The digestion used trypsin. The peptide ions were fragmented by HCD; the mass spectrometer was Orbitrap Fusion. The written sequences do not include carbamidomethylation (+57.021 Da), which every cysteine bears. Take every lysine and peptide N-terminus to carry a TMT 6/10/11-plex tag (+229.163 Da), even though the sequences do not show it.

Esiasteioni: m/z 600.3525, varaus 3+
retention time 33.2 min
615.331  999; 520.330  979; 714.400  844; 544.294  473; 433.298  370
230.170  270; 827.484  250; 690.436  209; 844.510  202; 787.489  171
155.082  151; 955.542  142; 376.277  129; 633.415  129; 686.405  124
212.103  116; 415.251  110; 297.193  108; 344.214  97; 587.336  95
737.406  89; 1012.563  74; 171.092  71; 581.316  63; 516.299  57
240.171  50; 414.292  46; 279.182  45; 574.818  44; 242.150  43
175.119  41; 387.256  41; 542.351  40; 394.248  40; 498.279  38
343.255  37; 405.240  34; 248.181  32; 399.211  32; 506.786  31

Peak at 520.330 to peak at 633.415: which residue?
The gap is 113.085, which matches leucine or isoleucine (L/I), residue mass 113.084.

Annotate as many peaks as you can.
y1 +K (376.277) | y2 +G (433.298) | y3 +S (520.330) | y4 +I (633.415) | y5 +G (690.436) | y6 +P (787.489) | y6++ (394.248) | y7 +G (844.510) | b1 +N (344.214) | b2 +A (415.251) | b3 +E (544.294) | b4 +A (615.331) | b5 +V (714.400) | b6 +L (827.484) | b7 +Q (955.542) | b8 +G (1012.563) | a2 (387.256) | a3 (516.299) | a4 (587.336) | a5 (686.405) | int(GP) (155.082) | int(GPG) (212.103) | int(LQ) (242.150) | tag ion (230.170)

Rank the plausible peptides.
* NAEAVLQGPGISGK (0.99)

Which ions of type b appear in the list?
b1, b2, b3, b4, b5, b6, b7 and b8.